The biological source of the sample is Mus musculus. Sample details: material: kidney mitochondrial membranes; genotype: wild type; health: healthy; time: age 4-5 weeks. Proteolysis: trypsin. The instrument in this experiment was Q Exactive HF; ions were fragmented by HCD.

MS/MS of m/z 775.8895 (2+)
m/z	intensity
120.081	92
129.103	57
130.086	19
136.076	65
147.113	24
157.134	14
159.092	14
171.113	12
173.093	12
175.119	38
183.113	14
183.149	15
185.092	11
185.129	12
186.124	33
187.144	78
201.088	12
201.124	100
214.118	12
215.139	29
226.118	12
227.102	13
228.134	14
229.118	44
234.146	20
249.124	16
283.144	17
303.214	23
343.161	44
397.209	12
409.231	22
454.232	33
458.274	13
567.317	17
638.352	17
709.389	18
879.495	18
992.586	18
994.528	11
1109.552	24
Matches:
  DLNVDDGLAALGYSK [high]
Modifications: none
Monoisotopic mass: 1549.7624 Da
Precursor error: +1.3 ppm
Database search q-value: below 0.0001
Protein match: Hydroxyacid-oxoacid transhydrogenase, mitochondrial (Adhfe1, Q8R0N6)
Protein positions: 411-425
Species: Mus musculus
Specificity: one end was not made by the enzyme
Stretches of unproven order: D1-L2, G7-L8
Peak identities: y1-H2O at 129.103, y1-NH3 at 130.086, immonium Y at 136.076, y1 at 147.113, LA-CO internal at 157.134, GL internal at 171.113, LA internal at 185.129, NV-CO internal at 186.124, a2 at 201.124, NV internal at 214.118, LN internal at 228.134, b2 at 229.118, y2 at 234.146, b3 at 343.161, y3 at 397.209, y4 at 454.232, y5 at 567.317, y6 at 638.352, y7 at 709.389, y9 at 879.495, y10 at 994.528, y11 at 1109.552